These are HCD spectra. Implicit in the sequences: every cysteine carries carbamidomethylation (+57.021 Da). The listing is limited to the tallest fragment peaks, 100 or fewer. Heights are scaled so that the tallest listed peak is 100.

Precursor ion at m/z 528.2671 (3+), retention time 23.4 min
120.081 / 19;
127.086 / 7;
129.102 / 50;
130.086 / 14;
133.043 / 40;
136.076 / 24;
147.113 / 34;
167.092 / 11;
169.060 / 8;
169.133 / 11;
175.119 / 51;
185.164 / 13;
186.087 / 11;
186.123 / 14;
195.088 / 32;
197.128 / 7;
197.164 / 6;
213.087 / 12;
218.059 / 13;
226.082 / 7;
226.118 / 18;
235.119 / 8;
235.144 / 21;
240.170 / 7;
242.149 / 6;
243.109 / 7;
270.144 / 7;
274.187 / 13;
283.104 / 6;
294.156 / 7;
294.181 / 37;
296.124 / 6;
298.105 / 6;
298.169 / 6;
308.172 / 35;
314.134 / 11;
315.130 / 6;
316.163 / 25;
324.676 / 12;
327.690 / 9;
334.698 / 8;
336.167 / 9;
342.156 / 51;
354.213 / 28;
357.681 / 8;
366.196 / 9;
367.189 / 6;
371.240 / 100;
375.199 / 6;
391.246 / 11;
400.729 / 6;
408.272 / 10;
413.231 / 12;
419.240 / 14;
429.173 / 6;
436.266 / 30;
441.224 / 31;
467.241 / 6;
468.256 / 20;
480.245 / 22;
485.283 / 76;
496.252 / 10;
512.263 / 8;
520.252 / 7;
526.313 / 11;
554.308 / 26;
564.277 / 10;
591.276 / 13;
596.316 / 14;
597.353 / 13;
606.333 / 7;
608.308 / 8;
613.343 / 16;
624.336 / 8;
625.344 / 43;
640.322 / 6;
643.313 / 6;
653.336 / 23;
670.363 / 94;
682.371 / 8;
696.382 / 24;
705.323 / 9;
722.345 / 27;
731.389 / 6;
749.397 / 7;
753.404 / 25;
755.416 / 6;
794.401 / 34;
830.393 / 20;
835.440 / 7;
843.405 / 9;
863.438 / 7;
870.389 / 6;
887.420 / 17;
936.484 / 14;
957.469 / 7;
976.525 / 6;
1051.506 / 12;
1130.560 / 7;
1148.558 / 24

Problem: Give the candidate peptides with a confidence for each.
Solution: {"FGHVLAAGCGQNPVR": "high"}

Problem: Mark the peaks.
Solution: F immonium 120.08 | C(cam) immonium 133.04 | int(GH-CO) 167.09 | int(PV-CO) 169.13 | y1 175.12 | int(GQ) 186.09 | y3(2+) 186.12 | int(GH) 195.09 | int(PV) 197.13 | int(GC) 218.06 | int(QN) 243.11 | y2 274.19 | int(GHV) 294.16 | b3 342.16 | y3-NH3 354.21 | y3 371.24 | a4 413.23 | b4 441.22 | y4-NH3 468.26 | y4 485.28 | a5 526.31 | b5 554.31 | y5-NH3 596.32 | a6 597.35 | y5 613.34 | b6 625.34 | y6-NH3 653.34 | y6 670.36 | b7 696.38 | b8 753.40 | y7 830.39 | y8-NH3 870.39 | y8 887.42

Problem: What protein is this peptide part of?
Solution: Acetyl-CoA acetyltransferase, cytosolic (ACAT2, Q9BWD1), residues 57 to 71.

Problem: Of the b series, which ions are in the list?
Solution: b3, b4, b5, b6, b7 and b8.